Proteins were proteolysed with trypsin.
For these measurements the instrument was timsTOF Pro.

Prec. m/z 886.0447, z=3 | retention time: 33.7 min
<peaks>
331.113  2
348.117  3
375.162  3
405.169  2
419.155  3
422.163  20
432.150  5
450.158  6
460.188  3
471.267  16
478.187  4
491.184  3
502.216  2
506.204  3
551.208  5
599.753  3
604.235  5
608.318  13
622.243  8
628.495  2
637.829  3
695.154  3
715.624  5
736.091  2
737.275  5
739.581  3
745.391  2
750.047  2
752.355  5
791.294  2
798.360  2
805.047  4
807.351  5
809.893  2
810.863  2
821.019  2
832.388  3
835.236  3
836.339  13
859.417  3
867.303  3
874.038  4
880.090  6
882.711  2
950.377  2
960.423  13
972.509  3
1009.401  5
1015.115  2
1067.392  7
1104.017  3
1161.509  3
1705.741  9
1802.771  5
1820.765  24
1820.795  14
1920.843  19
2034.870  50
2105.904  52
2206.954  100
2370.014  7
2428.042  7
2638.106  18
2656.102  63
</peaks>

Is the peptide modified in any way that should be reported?
No, none to report.

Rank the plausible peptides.
  GGDGYTADVDSDDDDSVINHHPAQR - very high

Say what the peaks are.
m/z 422.163: a5+
m/z 432.150: b5-H2O+
m/z 450.158: b5+
m/z 471.267: y4+
m/z 551.208: b6+
m/z 604.235: b7-H2O+
m/z 608.318: y5+
m/z 622.243: b7+
m/z 737.275: b8+
m/z 745.391: y6+
m/z 752.355: y13++
m/z 836.339: b9+
m/z 859.417: y7+
m/z 960.423: y17++
m/z 972.509: y8+
m/z 1705.741: y15+
m/z 1802.771: y16-H2O+
m/z 1820.765: y16+
m/z 2034.870: y18+
m/z 2105.904: y19+
m/z 2206.954: y20+
m/z 2370.014: y21+
m/z 2656.102: precursor+